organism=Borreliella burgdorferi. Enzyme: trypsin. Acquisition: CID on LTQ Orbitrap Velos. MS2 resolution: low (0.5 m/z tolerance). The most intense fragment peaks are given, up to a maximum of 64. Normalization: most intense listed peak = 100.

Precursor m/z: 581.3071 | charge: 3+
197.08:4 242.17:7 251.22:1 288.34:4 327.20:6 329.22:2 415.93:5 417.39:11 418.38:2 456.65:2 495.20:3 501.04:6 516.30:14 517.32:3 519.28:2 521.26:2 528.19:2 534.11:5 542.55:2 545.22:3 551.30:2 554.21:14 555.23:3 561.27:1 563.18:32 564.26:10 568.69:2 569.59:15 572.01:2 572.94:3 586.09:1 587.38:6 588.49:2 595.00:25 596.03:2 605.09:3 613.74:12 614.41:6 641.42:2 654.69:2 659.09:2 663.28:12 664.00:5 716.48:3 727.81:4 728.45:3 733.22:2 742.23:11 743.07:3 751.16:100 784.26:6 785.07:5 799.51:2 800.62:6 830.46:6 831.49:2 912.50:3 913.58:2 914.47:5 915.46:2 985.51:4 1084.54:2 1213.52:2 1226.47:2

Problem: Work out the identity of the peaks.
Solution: y2 +LR = 288.34, y3 +E = 417.39, y4 +V = 516.30, y5 +A = 587.38, y6 +E = 716.48, y7 +N = 830.46, y7++ = 415.93, y9++ +GI = 501.04, y10++ +T = 551.30, y11++ +S = 595.00, y15++ = 751.16, y16++ +V = 800.62, b3 +AAV = 242.17, b7 = 554.21, b10 +STG = 799.51, b11 +I = 912.50, b14++ +NEA = 613.74, b15++ +V = 663.28, b16++ +E = 727.81, y10-NH3 = 1084.54, b13-H2O++ = 569.59, y3 M+1 = 418.38, y4 M+1 = 517.32, b7 M+1 = 555.23, y5 M+1 = 588.49, y7 M+1 = 831.49, b11 M+1 = 913.58

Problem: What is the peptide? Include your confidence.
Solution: AAVPSGASTGINEAVELR
Confidence in the match: 0.99
Could also be: none

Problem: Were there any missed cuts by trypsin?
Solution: Zero missed sites.